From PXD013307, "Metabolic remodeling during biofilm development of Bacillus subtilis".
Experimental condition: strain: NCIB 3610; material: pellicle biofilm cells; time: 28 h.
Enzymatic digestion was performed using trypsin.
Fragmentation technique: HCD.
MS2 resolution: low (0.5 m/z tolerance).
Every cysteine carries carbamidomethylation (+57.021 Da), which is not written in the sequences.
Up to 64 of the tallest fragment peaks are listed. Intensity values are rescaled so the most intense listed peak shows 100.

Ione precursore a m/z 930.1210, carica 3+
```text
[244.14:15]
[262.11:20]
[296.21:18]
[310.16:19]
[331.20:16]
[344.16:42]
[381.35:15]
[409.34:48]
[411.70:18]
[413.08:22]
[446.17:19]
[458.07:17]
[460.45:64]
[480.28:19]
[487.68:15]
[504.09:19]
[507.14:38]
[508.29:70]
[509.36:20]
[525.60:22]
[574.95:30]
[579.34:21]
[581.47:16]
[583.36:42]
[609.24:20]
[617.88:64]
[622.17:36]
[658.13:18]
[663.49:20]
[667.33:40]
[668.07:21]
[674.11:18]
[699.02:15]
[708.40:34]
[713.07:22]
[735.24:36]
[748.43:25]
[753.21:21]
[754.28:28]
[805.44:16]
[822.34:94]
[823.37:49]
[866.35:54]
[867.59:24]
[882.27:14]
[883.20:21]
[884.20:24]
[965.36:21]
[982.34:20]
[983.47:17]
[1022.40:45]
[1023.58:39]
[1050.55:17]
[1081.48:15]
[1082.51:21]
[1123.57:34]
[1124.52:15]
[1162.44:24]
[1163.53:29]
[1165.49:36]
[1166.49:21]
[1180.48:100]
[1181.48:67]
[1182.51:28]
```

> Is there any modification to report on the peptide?
No, nothing to report.

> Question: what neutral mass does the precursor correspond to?
The calculation (m/z − 1.00728) × 3 returns 2787.341 Da.

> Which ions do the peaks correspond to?
1180.48: y11
822.34: b8
508.29: b5
1181.48: y11 13C
866.35: y7
823.37: b8 13C
409.34: b4
1022.40: y9
507.14: y4
1165.49: b11
622.17: y5
735.24: y6
1123.57: y10
708.40: b7
748.43: b14++
884.20: b17++
1162.44: y11-H2O
713.07: b13++
579.34: b6
1166.49: b11 13C
965.36: y8
262.11: y2
509.36: b5 13C
480.28: a5
296.21: b3
1050.55: b10
1124.52: y10 13C

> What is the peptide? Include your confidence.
{"VPVLVAENPMDCVAIGTGVMLDNMDK": "confident, 98%"}

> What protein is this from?
Cell shape-determining protein Mbl (mbl, P39751), residues 301 to 326.